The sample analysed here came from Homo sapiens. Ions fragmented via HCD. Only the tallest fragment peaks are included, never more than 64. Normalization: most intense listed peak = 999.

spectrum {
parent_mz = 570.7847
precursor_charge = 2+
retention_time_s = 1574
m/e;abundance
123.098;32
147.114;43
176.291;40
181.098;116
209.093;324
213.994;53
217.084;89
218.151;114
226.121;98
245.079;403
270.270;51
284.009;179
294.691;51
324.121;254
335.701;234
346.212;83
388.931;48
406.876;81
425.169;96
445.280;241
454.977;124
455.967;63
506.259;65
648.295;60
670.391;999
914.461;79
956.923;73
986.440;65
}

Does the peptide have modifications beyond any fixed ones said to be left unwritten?
No modifications to list.

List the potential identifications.
EPDEPQVQAK
Chance of being right: 99%
Other candidates: none in contention

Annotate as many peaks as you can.
mz,ion
147.114,y1
218.151,y2
346.212,y3
445.280,y4
670.391,y6
335.701,y6 2+
914.461,y8
506.259,y9 2+
209.093,b2-H2O
324.121,b3-H2O
217.084,int DE-CO
226.121,int PQ
245.079,int DE

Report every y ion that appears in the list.
y1, y2, y3, y4, y6, y8 and y9.

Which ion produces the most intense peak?
The peak at m/z 670.391 is the ion y6, which here means the last 6 residues (PQVQAK), charge 1+.

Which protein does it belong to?
Nuclear receptor subfamily 5 group A member 2 (NR5A2, O00482), residues 312 to 321.

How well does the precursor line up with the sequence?
Taking 570.7802 as the calculated m/z, the error equals +7.9 ppm.